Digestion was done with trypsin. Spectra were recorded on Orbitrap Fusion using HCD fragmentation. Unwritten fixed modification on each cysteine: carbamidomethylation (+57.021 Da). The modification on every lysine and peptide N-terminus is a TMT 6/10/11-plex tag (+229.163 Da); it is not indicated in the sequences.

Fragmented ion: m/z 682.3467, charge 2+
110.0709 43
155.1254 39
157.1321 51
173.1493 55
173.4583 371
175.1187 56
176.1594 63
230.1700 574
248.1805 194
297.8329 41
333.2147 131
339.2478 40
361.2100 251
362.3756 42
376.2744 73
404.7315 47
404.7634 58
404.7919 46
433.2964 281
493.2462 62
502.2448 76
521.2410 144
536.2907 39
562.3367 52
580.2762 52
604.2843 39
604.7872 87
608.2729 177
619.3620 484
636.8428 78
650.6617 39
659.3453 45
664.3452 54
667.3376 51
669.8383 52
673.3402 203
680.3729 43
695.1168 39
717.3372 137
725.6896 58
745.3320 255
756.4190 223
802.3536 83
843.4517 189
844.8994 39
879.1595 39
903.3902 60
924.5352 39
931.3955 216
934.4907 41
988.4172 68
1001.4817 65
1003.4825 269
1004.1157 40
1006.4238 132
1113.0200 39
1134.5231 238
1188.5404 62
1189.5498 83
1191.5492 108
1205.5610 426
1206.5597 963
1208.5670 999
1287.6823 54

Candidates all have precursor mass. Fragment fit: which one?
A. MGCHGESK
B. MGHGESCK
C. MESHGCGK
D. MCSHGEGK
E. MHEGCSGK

Candidate D.

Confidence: confident, 99%
Ion assignments: 230.1700 is whole tag; 619.3620 is y4; 433.2964 is y2; 1003.4825 is y7; 745.3320 is b4; 361.2100 is b1; 756.4190 is y5; 931.3955 is b6; 673.3402 is parent-H2O²⁺; 843.4517 is y6; 608.2729 is b3; 521.2410 is b2; 717.3372 is a4; 333.2147 is a1; 802.3536 is b5; 502.2448 is y7²⁺; 376.2744 is y1; 988.4172 is b7; 493.2462 is a2; 562.3367 is y3; 580.2762 is a3; 110.0709 is imm(H)